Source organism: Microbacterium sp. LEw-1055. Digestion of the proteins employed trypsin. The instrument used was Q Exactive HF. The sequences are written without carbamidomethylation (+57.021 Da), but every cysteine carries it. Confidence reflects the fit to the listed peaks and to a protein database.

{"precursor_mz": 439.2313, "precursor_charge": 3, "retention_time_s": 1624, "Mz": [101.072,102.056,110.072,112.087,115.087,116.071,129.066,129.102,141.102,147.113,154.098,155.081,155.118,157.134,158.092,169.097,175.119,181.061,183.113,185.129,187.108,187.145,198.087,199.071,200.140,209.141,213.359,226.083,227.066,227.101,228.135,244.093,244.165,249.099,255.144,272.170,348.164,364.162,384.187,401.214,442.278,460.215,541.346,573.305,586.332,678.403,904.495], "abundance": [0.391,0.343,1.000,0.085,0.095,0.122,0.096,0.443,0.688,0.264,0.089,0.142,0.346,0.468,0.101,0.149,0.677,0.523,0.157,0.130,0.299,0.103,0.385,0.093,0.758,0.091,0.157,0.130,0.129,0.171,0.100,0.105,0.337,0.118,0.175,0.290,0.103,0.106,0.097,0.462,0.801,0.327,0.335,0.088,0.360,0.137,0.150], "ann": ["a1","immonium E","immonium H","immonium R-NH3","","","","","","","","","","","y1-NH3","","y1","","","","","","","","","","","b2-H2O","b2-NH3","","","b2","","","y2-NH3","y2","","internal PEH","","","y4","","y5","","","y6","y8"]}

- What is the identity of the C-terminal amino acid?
  Arginine [R].

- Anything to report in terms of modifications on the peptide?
  None to report.

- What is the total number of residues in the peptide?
  Residues: 12.

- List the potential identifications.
  1) QDPAPEHVAVPR | confident, 99%

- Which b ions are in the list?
  b2.

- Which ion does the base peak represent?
  The annotation at m/z 110.072 is immonium H, which stands for the immonium ion of histidine.

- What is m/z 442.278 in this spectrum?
  For m/z 442.278, the assignment is y4: the last 4 residues (AVPR), charge 1+.

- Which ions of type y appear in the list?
  y1, y2, y4, y5, y6 and y8.